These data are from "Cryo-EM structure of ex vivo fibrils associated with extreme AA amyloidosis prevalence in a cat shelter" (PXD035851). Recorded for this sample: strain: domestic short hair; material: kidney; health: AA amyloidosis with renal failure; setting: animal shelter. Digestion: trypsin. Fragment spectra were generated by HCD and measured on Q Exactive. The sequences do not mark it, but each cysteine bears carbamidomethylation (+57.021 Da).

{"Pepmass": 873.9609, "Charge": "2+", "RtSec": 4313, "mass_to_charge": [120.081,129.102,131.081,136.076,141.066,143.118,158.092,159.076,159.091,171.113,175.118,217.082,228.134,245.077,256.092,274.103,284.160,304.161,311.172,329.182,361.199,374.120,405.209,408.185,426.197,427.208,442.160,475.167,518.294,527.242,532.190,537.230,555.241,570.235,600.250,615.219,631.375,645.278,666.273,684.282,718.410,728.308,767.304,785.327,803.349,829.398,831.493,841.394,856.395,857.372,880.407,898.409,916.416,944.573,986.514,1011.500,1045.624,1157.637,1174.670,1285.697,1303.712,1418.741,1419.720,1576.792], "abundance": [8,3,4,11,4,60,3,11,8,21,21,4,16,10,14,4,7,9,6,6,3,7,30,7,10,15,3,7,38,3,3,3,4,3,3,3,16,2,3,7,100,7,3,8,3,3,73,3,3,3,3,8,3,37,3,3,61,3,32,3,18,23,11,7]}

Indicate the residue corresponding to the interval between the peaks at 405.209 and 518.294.
With a residue mass of 113.084, leucine or isoleucine (L/I) matches the gap of 113.085.

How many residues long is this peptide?
It has 16 residues.

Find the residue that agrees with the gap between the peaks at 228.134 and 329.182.
Subtraction gives 101.048, which matches the residue mass of threonine (T) (101.048).

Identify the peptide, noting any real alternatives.
GIGTDEETLISILTER, probability 0.99

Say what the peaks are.
131.08 = int. GT-CO | 141.07 = int. GT-H2O | 143.12 = a2 | 158.09 = y1-NH3 | 159.08 = int. GT | 171.11 = b2 | 175.12 = y1 | 217.08 = int. TD | 228.13 = b3 | 245.08 = int. DE | 256.09 = int. GTD-H2O | 274.10 = int. GTD | 304.16 = y2 | 311.17 = b4-H2O | 329.18 = b4 | 374.12 = int. DEE | 405.21 = y3 | 426.20 = b5-H2O | 475.17 = int. TDEE | 518.29 = y4 | 555.24 = b6-H2O | 631.38 = y5 | 684.28 = b7-H2O | 718.41 = y6 | 785.33 = b8-H2O | 803.35 = b8 | 831.49 = y7 | 898.41 = b9-H2O | 916.42 = b9 | 944.57 = y8 | 1011.50 = b10-H2O | 1045.62 = y9 | 1157.64 = y10-NH3 | 1174.67 = y10 | 1285.70 = y11-H2O | 1303.71 = y11 | 1418.74 = y12 | 1576.79 = y14

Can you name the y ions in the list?
y1, y2, y3, y4, y5, y6, y7, y8, y9, y10, y11, y12 and y14.

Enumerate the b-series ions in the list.
b2, b3, b4, b8 and b9.

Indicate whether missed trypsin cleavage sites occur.
No missed cleavages.

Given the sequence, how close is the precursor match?
The calculated m/z is 873.9596, so the error is +1.5 ppm.